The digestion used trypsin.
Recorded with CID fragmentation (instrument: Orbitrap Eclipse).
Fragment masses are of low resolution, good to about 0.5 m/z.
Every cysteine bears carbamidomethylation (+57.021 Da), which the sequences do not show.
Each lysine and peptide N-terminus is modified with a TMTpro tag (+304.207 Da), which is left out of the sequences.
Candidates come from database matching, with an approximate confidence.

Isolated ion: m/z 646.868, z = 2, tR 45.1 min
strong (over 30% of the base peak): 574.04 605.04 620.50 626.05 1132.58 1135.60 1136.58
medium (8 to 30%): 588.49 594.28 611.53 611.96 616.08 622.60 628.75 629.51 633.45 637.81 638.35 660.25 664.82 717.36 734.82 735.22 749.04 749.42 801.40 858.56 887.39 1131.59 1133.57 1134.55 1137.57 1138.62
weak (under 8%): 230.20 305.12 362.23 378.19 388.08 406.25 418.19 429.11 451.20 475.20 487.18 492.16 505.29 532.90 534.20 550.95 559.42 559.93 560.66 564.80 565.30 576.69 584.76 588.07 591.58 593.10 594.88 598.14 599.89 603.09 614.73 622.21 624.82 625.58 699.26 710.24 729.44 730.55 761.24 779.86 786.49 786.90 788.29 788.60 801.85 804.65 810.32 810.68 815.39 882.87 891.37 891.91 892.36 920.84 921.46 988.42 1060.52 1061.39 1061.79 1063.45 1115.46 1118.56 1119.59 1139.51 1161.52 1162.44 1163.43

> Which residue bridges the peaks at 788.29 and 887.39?
Subtraction gives 99.10, which matches the residue mass of valine (V) (99.07).

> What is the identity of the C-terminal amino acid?
The residue is arginine (R).

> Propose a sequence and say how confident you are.
TVQPAGPYR
Estimated confidence: 0.99

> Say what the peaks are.
  605.04 a3
  637.81 p-H2O²⁺
  633.45 b3
  660.25 y6
  887.39 y8
  858.56 b6
  801.40 b5
  505.29 b2
  406.25 b1
  475.20 y4-NH3
  1118.56 b8
  788.29 y7
  418.19 y3-NH3
  487.18 b2-H2O
  492.16 y4
  378.19 a1
  1119.59 b8 13C

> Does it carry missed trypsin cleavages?
None.

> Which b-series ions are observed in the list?
b1, b2, b3, b5, b6 and b8.

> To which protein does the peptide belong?
Siderophore biosynthesis non-ribosomal peptide synthetase modules, Bacillibactin synthetase component F (KY5_4567, A0A291QDQ7), residues 1135 to 1143.